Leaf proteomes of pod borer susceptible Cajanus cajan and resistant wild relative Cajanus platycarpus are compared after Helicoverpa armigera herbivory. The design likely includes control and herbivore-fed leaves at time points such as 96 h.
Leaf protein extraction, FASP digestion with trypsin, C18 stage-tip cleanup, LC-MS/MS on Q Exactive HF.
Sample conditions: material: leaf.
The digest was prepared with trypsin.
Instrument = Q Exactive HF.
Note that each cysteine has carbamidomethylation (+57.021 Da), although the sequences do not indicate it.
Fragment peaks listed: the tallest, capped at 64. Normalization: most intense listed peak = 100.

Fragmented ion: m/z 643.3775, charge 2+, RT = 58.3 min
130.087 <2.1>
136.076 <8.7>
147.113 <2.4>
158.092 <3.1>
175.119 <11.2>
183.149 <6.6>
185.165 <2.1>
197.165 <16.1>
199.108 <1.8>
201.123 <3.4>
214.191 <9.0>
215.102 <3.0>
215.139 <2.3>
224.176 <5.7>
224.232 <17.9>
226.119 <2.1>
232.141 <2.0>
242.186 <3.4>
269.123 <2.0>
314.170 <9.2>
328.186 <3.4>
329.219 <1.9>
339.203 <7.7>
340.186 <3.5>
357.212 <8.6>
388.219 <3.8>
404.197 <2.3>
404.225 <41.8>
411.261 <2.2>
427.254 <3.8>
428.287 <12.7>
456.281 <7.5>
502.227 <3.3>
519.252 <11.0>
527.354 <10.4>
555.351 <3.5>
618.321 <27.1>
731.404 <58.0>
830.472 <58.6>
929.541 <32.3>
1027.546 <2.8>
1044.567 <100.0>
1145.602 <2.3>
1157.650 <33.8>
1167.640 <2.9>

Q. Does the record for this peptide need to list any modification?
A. None.

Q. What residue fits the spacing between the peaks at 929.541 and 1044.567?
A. The gap comes to 115.026. The residue that fits is aspartate (D), residue mass 115.027.

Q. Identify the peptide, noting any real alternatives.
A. KIDVVIVDTAGR
Estimated confidence: very strong

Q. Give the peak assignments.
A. 158.092 y1-NH3 | 175.119 y1 | 214.191 a2 | 215.102 DV internal | 224.176 b2-H2O | 232.141 y2 | 242.186 b2 | 314.170 DVV internal | 328.186 IDV internal | 329.219 a3 | 339.203 b3-H2O | 340.186 b3-NH3 | 357.212 b3 | 404.225 y4 | 427.254 IDVV internal | 428.287 a4 | 456.281 b4 | 502.227 y5-NH3 | 519.252 y5 | 527.354 a5 | 555.351 b5 | 618.321 y6 | 731.404 y7 | 830.472 y8 | 929.541 y9 | 1027.546 y10-NH3 | 1044.567 y10 | 1157.650 y11

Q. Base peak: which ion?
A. At m/z 1044.567 the ion is y10, which denotes the last 10 residues (DVVIVDTAGR), charge 1+.

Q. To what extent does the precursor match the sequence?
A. Computed m/z 643.3774, giving +0.2 ppm error.